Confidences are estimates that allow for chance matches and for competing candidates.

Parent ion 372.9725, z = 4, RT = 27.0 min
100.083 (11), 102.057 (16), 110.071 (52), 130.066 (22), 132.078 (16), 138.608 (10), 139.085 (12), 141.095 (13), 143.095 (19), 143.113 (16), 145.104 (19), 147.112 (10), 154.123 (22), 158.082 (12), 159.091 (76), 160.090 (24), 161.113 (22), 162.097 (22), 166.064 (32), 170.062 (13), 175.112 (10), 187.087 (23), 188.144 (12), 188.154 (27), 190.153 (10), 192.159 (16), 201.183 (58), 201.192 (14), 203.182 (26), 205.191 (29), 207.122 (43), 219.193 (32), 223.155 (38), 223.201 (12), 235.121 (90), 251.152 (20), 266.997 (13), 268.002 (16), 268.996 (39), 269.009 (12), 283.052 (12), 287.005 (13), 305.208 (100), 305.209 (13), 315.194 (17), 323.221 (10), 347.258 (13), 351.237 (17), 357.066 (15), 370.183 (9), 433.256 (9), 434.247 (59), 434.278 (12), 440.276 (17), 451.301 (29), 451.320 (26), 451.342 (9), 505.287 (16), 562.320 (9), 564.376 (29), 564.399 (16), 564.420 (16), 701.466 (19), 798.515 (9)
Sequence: (itraq8)-EAWPHIK(itraq8) (very strong, 99%)
Modifications: an iTRAQ 8-plex tag on the N-terminus and an iTRAQ 8-plex tag on K7; Formula: C56[13C]14H109N17[15N]2O16; Monoisotopic mass: 1487.8710 Da; Precursor error: -6.8 ppm; Backbone bonds with an ion: 6 of 6; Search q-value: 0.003; Taxon: Felis catus; Neutral mass: 1487.861 Da
What each peak is: E immonium 102.057, H immonium 110.071, W immonium 159.091, y3^2 351.237, b1 434.247, y1 451.320, b2 505.287, y2 564.399, y3 701.466, y4 798.515

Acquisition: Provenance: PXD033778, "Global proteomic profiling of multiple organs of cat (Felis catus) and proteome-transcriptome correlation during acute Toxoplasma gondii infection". Sample origin: Felis catus. Experimental condition: time: 7 days post-infection. The peptides result from digestion with trypsin. Which instrument? TripleTOF 5600.